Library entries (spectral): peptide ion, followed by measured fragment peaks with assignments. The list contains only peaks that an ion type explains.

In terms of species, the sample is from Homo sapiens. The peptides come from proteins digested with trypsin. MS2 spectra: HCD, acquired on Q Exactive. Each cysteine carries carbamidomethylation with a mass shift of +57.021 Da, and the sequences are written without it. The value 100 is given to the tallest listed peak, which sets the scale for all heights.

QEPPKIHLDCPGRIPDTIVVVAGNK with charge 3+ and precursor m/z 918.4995
• 129.066/2 (internal AG)
• 129.102/14 (y1-H2O)
• 130.086/3 (y1-NH3)
• 147.113/6 (y1)
• 213.087/3 (internal PD)
• 226.155/3 (internal PK)
• 230.113/9 (a2)
• 240.098/8 (b2-H2O)
• 241.081/3 (b2-NH3)
• 244.129/2 (y2-NH3)
• 258.108/10 (b2)
• 261.155/7 (y2)
• 301.150/2 (y3-NH3)
• 318.177/12 (y3)
• 323.207/13 (internal PPK)
• 337.151/1 (b3-H2O)
• 338.133/2 (b3-NH3)
• 355.160/3 (b3)
• 372.188/2 (y4-NH3)
• 389.214/13 (y4)
• 436.291/3 (internal PPKI)
• 488.282/8 (y5)
• 573.349/2 (internal PPKIH)
• 587.350/4 (y6)
• 676.366/5 (b6-NH3)
• 686.425/3 (y7)
• 693.388/2 (b6)
• 800.443/7 (y22+++)
• 812.918/2 (b14-NH3++)
• 813.422/3 (b7-NH3)
• 832.794/100 (y23+++)
• 848.462/21 (y16++)
• 900.550/8 (y9)
• 905.979/8 (y17++)
• 906.482/9 (y17++ isotope)
• 912.491/24 (precursor-H2O+++)
• 912.822/77 (precursor-NH3+++)
• 962.516/6 (y18++)
• 969.483/2 (b17-NH3++)
• 1022.538/2 (y19-NH3++)
• 1026.022/5 (b18-NH3++)
• 1031.047/20 (y19++)
• 1034.534/2 (b18++)
• 1040.551/3 (b9-H2O)
• 1041.537/7 (b9-NH3)
• 1058.560/2 (b9)
• 1075.060/3 (b19-H2O++)
• 1075.556/9 (b19-NH3++)
• 1084.069/2 (b19++)
• 1087.588/9 (y20++)
• 1112.631/5 (y11)
• 1124.600/2 (b20-H2O++)
• 1125.091/9 (b20-NH3++)
• 1133.604/3 (b20++)
• 1151.638/3 (y21++)
• 1174.132/2 (b21-H2O++)
• 1174.627/6 (b21-NH3++)
• 1200.162/9 (y22++)
• 1209.642/1 (b22-H2O++)
• 1210.145/3 (b22-NH3++)
• 1225.714/1 (y12)
• 1238.656/3 (b23-NH3++)
• 1248.689/21 (y23++)
• 1295.677/2 (b24-NH3++)
• 1296.176/4 (b24-NH3++ isotope)
• 1304.688/1 (y24-NH3++)
Confidence: 99%

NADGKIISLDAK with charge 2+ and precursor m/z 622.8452
• 129.102/100 (y1-H2O)
• 130.086/27 (y1-NH3)
• 147.112/47 (y1)
• 158.092/50 (a2)
• 169.061/7 (b2-NH3)
• 186.087/48 (b2)
• 186.123/17 (internal GK)
• 200.139/11 (y2-H2O)
• 201.123/7 (y2-NH3)
• 218.149/82 (y2)
• 283.103/6 (b3-H2O)
• 284.088/7 (b3-NH3)
• 301.113/13 (b3)
• 301.149/9 (internal DGK)
• 315.166/4 (y3-H2O)
• 316.149/9 (y3-NH3)
• 333.176/22 (y3)
• 358.135/9 (b4)
• 372.188/4 (internal ADGK)
• 387.186/5 (internal SLDA)
• 414.234/7 (internal DGKI)
• 446.260/8 (y4)
• 468.219/5 (b5-H2O)
• 469.201/8 (b5-NH3)
• 472.791/13 (y9++)
• 486.229/10 (b5)
• 530.305/18 (y10++)
• 533.291/47 (y5)
• 565.822/13 (y11++)
• 581.303/8 (b6-H2O)
• 582.286/7 (b6-NH3)
• 599.313/26 (b6)
• 613.843/8 (precursor-H2O++)
• 614.334/18 (precursor-NH3++)
• 646.375/60 (y6)
• 695.371/4 (b7-NH3)
• 712.397/13 (b7)
• 759.459/69 (y7)
• 799.426/5 (b8)
• 887.556/8 (y8)
• 912.511/4 (b9)
• 944.575/33 (y9)
• 1010.512/4 (b10-NH3)
• 1027.539/19 (b10)
• 1041.587/4 (y10-H2O)
• 1059.601/41 (y10)
Confidence: 99%

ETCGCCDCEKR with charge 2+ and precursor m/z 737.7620
• 102.055/3 (a1)
• 133.043/47 (imm. C(cam))
• 175.119/36 (y1)
• 203.102/9 (a2)
• 213.087/8 (b2-H2O)
• 218.059/7 (internal CG)
• 231.097/7 (b2)
• 262.085/7 (internal TC)
• 303.214/36 (y2)
• 373.117/21 (b3-H2O)
• 378.088/10 (internal CGC)
• 430.138/9 (b4-H2O)
• 432.255/7 (y3)
• 434.174/3 (y6++)
• 493.118/2 (internal GCCD)
• 514.190/13 (y7++)
• 542.701/16 (y8++)
• 590.168/3 (b5-H2O)
• 592.285/34 (y4)
• 613.710/8 (y9-H2O++)
• 614.203/20 (y9-NH3++)
• 622.715/85 (y9++)
• 664.240/3 (y10-H2O++)
• 689.304/2 (y5-H2O)
• 707.312/29 (y5)
• 728.755/97 (precursor-H2O++)
• 849.333/3 (y6-H2O)
• 850.317/3 (y6-NH3)
• 867.341/57 (y6)
• 1010.345/3 (y7-NH3)
• 1027.370/38 (y7)
• 1066.381/3 (y8-H2O)
• 1067.365/4 (y8-NH3)
• 1084.394/100 (y8)
• 1227.399/4 (y9-NH3)
• 1244.424/40 (y9)
Confidence: 99%

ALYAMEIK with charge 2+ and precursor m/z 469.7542
• 102.055/2 (imm. E)
• 104.053/5 (imm. M)
• 129.102/12 (y1-H2O)
• 130.086/6 (y1-NH3)
• 136.075/57 (imm. Y)
• 147.112/14 (y1)
• 157.133/100 (a2)
• 175.090/3 (internal AM-CO)
• 185.128/21 (b2)
• 203.084/7 (internal AM)
• 207.112/10 (internal YA-CO)
• 215.139/2 (internal EI-CO)
• 225.123/1 (internal EI-H2O)
• 233.095/2 (internal ME-CO)
• 235.107/14 (internal YA)
• 242.186/3 (y2-H2O)
• 243.134/2 (internal EI)
• 249.159/5 (internal LY-CO)
• 260.196/26 (y2)
• 261.090/19 (internal ME)
• 277.154/2 (internal LY)
• 332.127/18 (internal AME)
• 348.191/4 (b3)
• 366.147/9 (internal YAM)
• 371.228/10 (y3-H2O)
• 374.174/5 (internal MEI)
• 377.693/1 (y6++)
• 389.238/7 (y3)
• 445.211/4 (internal AMEI)
• 495.189/22 (internal YAME)
• 520.279/22 (y4)
• 591.315/39 (y5)
• 754.377/68 (y6)
• 867.461/3 (y7)
Confidence: 99%

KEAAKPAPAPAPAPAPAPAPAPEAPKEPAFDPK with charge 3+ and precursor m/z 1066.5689
• 129.102/17 (y1-H2O)
• 141.102/11 (internal PA-CO)
• 147.112/7 (y1)
• 169.097/27 (internal PA)
• 226.155/13 (y2-H2O)
• 240.134/7 (b2-H2O)
• 244.165/100 (y2)
• 266.149/15 (internal PAP)
• 298.139/6 (internal APE)
• 329.182/4 (b3)
• 337.186/58 (internal PAPA)
• 359.191/3 (y3)
• 400.218/10 (b4)
• 426.233/3 (internal EAPK)
• 431.192/5 (internal PAFD)
• 434.239/3 (internal PAPAP)
• 466.228/5 (internal PAPEA)
• 505.275/29 (internal PAPAPA)
• 516.794/10 (b11++)
• 528.313/25 (b5)
• 565.320/4 (b12++)
• 600.838/17 (b13++)
• 649.366/7 (b14++)
• 652.328/3 (internal PEAPKE)
• 663.338/27 (y12++)
• 674.349/24 (y6)
• 684.883/27 (b15++)
• 696.402/19 (b7)
• 733.410/7 (b16++)
• 747.383/48 (y14++)
• 768.928/35 (b17++)
• 785.380/16 (y7-H2O)
• 803.393/4 (y7)
• 817.454/7 (b18++)
• 831.427/49 (y16++)
• 852.972/32 (b19++)
• 864.491/21 (b9)
• 915.472/31 (y18++)
• 937.018/14 (b21++)
• 961.547/3 (b10)
• 999.517/17 (y20++)
• 1028.538/25 (y9)
• 1032.581/37 (b11)
• 1085.584/5 (b24++)
• 1099.576/10 (y10)
• 1129.634/4 (b12)
• 1167.607/6 (y24++)
• 1168.109/9 (y24++ isotope)
• 1172.673/5 (a13)
• 1200.670/48 (b13)
• 1262.680/6 (b27++)
• 1325.671/39 (y12)
• 1335.697/12 (y28++)
• 1340.766/7 (a15)
• 1368.761/56 (b15)
• 1396.708/5 (y13)
• 1477.773/30 (b31++)
• 1493.760/44 (y14)
• 1508.853/5 (a17)
• 1536.849/42 (b17)
• 1564.795/6 (y15)
• 1661.852/23 (y16)
• 1704.940/19 (b19)
• 1829.943/7 (y18)
• 1873.027/5 (b21)
Confidence: 99%

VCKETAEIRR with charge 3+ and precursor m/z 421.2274
• 102.055/2 (imm. E)
• 112.087/4 (imm. R-NH3)
• 133.043/9 (imm. C(cam))
• 157.108/2 (y1-H2O)
• 175.119/26 (y1)
• 214.142/2 (y3-NH3++)
• 222.655/31 (y3++)
• 232.111/7 (a2)
• 240.134/4 (internal KE-H2O)
• 258.144/2 (internal KE)
• 260.106/8 (b2)
• 289.132/7 (internal CK)
• 314.192/2 (y2-NH3)
• 322.695/4 (y5++)
• 334.861/2 (y8+++)
• 373.219/27 (y6++)
• 388.204/44 (b3)
• 418.174/4 (internal CKE)
• 427.277/4 (y3-NH3)
• 428.735/12 (y7-H2O++)
• 437.739/51 (y7++)
• 444.303/6 (y3)
• 492.781/4 (y8-H2O++)
• 493.274/11 (y8-NH3++)
• 501.787/96 (y8++)
• 519.222/2 (internal CKET)
• 556.318/4 (y4-NH3)
• 572.796/4 (y9-H2O++)
• 573.289/15 (y9-NH3++)
• 573.345/2 (y4)
• 581.802/100 (y9++)
• 627.354/5 (y5-NH3)
• 644.381/4 (y5)
• 728.403/8 (y6-NH3)
• 745.429/7 (y6)
• 856.459/2 (y7-H2O)
• 857.445/11 (y7-NH3)
• 874.470/6 (y7)
Confidence: 99%